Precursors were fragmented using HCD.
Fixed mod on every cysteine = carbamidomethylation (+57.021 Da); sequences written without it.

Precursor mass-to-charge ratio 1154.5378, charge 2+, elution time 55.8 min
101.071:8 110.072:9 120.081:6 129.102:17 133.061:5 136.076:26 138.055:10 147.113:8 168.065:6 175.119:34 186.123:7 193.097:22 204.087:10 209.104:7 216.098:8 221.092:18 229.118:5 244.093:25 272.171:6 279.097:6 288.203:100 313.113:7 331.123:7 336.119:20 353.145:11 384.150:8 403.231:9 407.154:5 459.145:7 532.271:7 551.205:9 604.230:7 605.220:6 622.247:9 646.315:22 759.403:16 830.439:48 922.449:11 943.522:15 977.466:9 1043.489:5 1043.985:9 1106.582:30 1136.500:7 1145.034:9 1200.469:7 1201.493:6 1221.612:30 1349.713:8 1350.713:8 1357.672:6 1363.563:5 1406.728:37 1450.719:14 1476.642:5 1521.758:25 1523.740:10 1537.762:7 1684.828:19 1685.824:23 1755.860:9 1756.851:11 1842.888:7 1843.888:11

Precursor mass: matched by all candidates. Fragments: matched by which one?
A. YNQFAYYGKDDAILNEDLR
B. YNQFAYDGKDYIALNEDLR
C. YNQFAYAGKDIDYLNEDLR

YNQFAYDGKDYIALNEDLR, choice B. Totals of matched b and y ions: 10 for A, 15 for B and 12 for C.

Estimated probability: 0.90
Peak labels: 101.071 -> imm. Q, 120.081 -> imm. F, 136.076 -> imm. Y, 175.119 -> y1, 186.123 -> internal GK, 216.098 -> internal NE-CO, 229.118 -> internal DL, 244.093 -> internal NE, 279.097 -> internal YD, 288.203 -> y2, 336.119 -> internal YDG, 403.231 -> y3, 407.154 -> internal AYDG, 532.271 -> y4, 646.315 -> y5, 759.403 -> y6, 830.439 -> y7, 943.522 -> y8, 1106.582 -> y9, 1221.612 -> y10, 1349.713 -> y11, 1350.713 -> y11 iso1, 1406.728 -> y12, 1521.758 -> y13, 1684.828 -> y14, 1685.824 -> y14 iso1, 1755.860 -> y15, 1756.851 -> y15 iso1